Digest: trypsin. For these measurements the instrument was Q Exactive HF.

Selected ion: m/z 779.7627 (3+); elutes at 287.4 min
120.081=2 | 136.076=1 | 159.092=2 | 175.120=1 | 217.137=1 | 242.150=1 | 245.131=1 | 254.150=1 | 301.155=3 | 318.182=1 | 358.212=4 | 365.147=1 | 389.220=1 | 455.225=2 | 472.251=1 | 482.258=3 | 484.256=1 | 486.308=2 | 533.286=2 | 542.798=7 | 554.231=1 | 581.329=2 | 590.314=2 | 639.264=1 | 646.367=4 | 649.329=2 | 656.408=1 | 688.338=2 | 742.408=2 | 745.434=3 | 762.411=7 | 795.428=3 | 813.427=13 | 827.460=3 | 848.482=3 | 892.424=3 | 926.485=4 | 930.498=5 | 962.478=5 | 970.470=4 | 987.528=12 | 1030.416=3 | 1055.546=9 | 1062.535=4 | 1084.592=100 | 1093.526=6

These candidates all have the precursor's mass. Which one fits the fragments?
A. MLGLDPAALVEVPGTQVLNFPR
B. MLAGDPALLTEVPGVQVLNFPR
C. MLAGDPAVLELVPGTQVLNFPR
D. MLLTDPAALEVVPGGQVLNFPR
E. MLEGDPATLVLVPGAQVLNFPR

The answer is D.

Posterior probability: 0.99
Fragment matches:
175.120,y1
533.286,y4
646.367,y5
745.434,y6
930.498,y8
987.528,y9
1084.592,y10
542.798,y10^2
245.131,b2
358.212,b3
813.427,b8
926.485,b9
1055.546,b10
217.137,a2
254.150,int. VPG
482.258,int. PAALE
581.329,int. PAALEV
120.081,imm. F